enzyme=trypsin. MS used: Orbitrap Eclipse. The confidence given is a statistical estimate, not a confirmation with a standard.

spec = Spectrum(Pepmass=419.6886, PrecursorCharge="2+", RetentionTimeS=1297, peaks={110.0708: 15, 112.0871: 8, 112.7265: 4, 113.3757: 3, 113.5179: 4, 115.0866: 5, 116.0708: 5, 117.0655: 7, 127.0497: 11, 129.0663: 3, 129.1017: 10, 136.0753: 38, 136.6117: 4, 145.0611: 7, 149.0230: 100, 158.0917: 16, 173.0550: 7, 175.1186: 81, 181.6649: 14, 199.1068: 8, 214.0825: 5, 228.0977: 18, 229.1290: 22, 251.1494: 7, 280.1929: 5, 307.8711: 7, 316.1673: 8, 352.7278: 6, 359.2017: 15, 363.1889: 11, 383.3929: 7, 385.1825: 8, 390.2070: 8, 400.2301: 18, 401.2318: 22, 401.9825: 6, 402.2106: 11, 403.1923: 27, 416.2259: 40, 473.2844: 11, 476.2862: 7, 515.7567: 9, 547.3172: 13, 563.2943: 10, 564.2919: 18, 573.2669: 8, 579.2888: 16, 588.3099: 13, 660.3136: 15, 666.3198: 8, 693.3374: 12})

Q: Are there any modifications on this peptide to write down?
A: No modification to report.

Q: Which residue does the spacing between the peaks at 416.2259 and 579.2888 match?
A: They sit 163.0629 apart, and that matches tyrosine (Y) (residue mass 163.0633).

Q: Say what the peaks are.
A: y1 (175.1186); y3 (359.2017); y4 (416.2259); y5 (579.2888); y6 (666.3198); b2 (173.0550); y1-NH3 (158.0917); a2 (145.0611); imm(R-NH3) (112.0871); imm(Y) (136.0753)

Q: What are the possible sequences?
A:
- DGSYGPSR: very strong